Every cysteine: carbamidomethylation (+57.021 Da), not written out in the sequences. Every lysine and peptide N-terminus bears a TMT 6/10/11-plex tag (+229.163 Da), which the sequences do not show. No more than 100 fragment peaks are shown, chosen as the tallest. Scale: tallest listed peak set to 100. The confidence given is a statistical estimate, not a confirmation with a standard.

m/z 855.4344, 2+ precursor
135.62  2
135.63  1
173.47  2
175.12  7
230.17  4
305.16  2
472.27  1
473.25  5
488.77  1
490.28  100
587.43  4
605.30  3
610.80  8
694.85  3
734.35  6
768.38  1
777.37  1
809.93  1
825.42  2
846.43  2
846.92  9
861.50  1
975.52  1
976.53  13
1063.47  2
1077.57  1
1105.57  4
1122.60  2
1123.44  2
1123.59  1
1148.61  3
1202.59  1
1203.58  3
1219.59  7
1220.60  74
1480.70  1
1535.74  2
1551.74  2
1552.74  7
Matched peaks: 175.12 y1, 230.17 cleaved tag, 305.16 y2-NH3, 472.27 y4-H2O, 473.25 y4-NH3, 490.28 y4, 587.43 b1, 605.30 y5, 610.80 b6²⁺, 694.85 b8²⁺, 734.35 y6, 768.38 b9²⁺, 846.43 precursor-H2O²⁺, 846.92 precursor-NH3²⁺, 861.50 b3, 976.53 b4, 1077.57 a5, 1105.57 b5, 1123.44 y9, 1202.59 b6-H2O, 1203.58 b6-NH3, 1220.60 b6
Suggested sequence: KCNDEDPAFR
Match probability: 99%
Modified residues: only the fixed ones | Precursor error: -3.9 ppm | Share of listed intensity explained: 87% | Backbone bonds with an ion: 7 of 9 | Neutral mass: 1708.854 Da | Stretches of unproven order: C2-N3, P7-A8

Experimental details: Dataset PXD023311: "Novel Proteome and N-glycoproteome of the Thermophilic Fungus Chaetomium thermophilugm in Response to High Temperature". Organism(s): Thermochaetoides thermophila. Sample conditions: strain: CGMCC 3.17990; material: mycelium; medium: CCM medium; time: 3 days growth; temperature: 30, 50 and 55 °C mixed in one TMT set; fraction: 8. The proteins were cleaved with trypsin. Note that the data were acquired on Q Exactive Plus with HCD fragmentation.